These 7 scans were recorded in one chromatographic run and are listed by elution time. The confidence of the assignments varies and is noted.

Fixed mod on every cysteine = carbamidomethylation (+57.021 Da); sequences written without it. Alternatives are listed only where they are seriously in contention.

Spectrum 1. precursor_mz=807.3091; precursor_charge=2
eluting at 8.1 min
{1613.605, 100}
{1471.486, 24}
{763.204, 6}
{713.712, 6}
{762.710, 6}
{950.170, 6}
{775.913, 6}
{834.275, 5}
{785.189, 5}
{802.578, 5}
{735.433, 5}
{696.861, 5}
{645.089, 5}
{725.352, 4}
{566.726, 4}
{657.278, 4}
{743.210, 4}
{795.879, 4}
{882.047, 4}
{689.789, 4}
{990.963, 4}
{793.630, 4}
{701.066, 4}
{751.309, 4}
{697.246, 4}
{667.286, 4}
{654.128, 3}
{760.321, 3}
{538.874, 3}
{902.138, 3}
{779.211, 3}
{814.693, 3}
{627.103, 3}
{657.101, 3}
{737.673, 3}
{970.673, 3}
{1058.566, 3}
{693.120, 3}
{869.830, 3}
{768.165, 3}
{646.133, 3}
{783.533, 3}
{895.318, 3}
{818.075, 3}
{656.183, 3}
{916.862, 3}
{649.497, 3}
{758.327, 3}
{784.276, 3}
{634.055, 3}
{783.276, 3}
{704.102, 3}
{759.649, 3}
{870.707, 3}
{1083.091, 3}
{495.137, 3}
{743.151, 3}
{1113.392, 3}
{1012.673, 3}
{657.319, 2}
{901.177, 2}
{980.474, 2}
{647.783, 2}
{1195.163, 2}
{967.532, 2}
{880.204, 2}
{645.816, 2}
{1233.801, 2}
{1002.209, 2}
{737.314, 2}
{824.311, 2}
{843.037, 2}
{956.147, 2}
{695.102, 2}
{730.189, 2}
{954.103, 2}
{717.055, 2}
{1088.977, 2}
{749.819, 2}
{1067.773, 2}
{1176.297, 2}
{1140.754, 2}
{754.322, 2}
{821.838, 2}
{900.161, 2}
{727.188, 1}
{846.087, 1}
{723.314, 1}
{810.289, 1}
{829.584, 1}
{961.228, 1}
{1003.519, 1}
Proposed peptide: unassigned
Observed mass: 1612.604 Da

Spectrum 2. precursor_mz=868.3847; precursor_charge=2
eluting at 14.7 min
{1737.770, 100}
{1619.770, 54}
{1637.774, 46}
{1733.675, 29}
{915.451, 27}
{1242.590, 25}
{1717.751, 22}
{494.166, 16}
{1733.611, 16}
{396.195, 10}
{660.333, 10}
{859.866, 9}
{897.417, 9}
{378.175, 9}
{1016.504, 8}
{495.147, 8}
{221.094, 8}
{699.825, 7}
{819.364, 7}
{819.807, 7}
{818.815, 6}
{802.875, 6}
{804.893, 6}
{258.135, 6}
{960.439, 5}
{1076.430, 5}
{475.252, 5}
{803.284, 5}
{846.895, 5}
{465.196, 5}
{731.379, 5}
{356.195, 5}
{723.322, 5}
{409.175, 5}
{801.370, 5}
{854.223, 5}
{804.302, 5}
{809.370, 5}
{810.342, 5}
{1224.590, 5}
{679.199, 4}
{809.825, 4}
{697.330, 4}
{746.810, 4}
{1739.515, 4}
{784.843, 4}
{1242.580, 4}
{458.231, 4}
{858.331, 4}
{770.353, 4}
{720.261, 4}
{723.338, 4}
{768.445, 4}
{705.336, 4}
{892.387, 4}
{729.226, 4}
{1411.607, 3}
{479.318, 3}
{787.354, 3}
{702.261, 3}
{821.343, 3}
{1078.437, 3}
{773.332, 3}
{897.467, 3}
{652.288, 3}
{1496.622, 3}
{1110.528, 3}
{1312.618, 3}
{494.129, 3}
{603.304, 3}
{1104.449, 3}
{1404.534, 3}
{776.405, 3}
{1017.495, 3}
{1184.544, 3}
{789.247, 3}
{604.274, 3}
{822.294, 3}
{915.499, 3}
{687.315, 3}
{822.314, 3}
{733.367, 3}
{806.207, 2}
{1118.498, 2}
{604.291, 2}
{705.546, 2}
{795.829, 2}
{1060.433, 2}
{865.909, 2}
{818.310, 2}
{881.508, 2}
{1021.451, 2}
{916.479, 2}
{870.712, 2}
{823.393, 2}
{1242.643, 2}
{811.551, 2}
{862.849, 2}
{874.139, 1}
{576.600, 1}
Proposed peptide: unidentified
Observed mass: 1734.755 Da

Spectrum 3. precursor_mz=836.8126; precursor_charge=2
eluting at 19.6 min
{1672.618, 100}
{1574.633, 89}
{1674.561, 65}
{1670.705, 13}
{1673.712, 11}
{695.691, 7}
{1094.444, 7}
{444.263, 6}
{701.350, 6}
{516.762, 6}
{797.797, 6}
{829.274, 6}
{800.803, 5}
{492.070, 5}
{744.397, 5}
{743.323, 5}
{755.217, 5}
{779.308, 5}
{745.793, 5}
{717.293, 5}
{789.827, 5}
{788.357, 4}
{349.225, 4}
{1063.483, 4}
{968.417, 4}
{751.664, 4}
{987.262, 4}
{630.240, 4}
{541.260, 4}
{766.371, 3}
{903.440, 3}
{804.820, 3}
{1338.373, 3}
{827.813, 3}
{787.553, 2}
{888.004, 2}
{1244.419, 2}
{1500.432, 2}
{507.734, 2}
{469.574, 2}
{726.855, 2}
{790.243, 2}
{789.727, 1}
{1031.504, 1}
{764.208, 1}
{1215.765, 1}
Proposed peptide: not identified
Observed mass: 1671.611 Da

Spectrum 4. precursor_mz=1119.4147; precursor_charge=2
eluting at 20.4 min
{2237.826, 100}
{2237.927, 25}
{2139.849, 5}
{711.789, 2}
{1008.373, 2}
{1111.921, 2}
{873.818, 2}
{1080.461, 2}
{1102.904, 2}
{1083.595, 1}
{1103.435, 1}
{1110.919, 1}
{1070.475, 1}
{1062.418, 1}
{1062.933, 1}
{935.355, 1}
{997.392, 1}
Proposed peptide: not identified
Observed mass: 2236.815 Da

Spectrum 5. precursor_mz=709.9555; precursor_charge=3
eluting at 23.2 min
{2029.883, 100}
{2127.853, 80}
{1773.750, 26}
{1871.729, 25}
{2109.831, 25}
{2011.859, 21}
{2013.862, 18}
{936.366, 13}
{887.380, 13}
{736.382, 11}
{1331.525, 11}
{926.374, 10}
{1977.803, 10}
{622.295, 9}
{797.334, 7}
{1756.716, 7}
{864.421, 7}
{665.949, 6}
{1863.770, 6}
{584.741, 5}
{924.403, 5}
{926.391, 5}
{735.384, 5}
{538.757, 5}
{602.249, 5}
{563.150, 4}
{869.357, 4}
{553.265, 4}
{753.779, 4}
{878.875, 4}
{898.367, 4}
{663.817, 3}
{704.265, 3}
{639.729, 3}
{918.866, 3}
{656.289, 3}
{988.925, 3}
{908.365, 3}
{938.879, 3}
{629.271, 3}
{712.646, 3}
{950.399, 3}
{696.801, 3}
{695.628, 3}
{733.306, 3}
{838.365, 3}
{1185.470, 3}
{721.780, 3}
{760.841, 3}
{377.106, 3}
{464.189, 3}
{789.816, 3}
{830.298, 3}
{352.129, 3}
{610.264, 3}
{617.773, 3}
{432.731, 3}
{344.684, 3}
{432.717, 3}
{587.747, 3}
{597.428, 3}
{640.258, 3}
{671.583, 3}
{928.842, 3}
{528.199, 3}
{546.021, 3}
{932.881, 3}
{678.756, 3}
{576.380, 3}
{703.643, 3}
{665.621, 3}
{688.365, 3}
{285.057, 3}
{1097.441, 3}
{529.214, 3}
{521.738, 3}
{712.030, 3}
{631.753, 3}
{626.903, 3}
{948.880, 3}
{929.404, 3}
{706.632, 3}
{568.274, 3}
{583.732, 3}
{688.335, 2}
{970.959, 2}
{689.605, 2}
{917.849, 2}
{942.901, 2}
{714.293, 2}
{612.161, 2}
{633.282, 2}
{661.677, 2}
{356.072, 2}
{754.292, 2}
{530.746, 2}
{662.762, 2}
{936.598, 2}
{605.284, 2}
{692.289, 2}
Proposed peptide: unknown
Observed mass: 2126.845 Da

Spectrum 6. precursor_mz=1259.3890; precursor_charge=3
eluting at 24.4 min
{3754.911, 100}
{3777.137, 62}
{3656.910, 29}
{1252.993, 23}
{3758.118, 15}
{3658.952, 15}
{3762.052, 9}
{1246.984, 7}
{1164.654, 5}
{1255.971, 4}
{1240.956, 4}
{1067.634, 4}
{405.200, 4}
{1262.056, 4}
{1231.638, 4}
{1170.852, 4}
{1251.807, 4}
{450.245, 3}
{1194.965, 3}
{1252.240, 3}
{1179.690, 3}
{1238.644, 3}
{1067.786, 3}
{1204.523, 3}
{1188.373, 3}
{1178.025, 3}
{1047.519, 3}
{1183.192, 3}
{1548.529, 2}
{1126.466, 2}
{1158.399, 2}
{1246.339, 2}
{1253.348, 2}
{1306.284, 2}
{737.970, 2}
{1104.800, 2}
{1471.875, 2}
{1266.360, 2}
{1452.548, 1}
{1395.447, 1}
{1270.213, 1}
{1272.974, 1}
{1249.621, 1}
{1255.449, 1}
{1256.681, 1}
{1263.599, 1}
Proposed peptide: no confident match
Observed mass: 3775.145 Da

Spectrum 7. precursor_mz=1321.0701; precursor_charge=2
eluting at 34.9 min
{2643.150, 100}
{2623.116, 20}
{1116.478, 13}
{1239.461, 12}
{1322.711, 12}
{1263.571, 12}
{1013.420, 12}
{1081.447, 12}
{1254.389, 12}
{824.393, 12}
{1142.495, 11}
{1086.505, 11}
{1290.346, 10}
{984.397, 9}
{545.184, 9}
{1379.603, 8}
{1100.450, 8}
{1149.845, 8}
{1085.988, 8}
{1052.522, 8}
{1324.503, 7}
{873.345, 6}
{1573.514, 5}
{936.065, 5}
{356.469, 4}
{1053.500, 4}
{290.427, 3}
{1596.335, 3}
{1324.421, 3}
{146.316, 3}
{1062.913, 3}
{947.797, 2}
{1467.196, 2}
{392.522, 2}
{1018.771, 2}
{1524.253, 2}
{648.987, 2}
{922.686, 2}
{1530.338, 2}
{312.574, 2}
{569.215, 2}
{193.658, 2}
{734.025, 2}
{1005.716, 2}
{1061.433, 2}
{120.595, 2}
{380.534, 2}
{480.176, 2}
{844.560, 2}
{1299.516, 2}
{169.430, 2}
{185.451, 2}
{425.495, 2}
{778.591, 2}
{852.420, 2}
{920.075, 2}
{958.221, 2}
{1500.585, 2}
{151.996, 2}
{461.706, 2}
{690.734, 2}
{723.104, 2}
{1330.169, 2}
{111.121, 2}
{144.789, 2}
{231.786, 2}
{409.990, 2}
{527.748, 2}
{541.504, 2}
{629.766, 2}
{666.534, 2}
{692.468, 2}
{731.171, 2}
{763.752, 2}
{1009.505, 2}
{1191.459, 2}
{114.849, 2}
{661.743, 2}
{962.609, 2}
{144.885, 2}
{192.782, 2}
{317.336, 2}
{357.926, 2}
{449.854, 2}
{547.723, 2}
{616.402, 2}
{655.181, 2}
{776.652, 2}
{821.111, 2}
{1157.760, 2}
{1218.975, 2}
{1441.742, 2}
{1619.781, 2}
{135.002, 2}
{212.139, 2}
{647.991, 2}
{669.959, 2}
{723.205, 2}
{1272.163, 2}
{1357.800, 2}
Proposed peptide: no confident match
Observed mass: 2640.126 Da

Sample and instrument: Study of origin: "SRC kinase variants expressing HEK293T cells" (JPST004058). Sample from Homo sapiens. Sample details: strain: HEK293T; material: cell lysate; extract: TiO2 phosphopeptide enrichment. Digestion enzyme: trypsin.